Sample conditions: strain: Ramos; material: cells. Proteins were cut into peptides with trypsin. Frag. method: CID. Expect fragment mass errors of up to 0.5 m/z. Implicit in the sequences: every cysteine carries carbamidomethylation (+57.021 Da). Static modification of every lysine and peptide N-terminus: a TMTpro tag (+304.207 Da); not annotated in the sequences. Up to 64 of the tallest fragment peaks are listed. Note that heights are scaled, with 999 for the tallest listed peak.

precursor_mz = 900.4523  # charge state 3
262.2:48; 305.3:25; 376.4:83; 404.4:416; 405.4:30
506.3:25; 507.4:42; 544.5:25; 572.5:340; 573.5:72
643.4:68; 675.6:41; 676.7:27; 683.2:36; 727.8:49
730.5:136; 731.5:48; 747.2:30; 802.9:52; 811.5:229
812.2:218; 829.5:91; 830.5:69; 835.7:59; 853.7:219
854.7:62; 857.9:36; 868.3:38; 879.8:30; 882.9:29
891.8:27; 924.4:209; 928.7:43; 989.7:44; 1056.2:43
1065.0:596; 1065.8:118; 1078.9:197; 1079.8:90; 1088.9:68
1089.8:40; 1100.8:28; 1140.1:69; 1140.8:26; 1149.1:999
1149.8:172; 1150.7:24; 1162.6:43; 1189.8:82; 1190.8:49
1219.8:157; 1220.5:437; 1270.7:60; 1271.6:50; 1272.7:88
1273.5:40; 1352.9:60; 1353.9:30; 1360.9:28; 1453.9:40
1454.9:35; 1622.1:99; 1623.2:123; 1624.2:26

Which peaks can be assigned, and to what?
262.2,y_2
376.4,a_1
404.4,b_1
405.4,b_1 iso1
506.3,y_4
544.5,a_3
572.5,b_3
573.5,b_3 iso1
643.4,y_5
730.5,y_6
731.5,y_6 iso1
747.2,b_12-H2O++
811.5,y_14++ or y_7-H2O
829.5,y_7
835.7,b_6-H2O
853.7,b_6
854.7,b_6 iso1
928.7,y_8
1078.9,b_8
1079.8,b_8 iso1
1189.8,y_10
1190.8,y_10 iso1
1219.8,b_20++
1352.9,y_11
1353.9,y_11 iso1
1453.9,y_12
1454.9,y_12 iso1
1622.1,y_14
1623.2,y_14 iso1

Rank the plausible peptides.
{"VPAPPSPQPATYTCVVSHEDSR": "high"}

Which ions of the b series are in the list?
b1, b3, b6, b8 and b20.

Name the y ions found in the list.
y2, y4, y5, y6, y7, y8, y10, y11, y12 and y14.

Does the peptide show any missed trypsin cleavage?
Zero.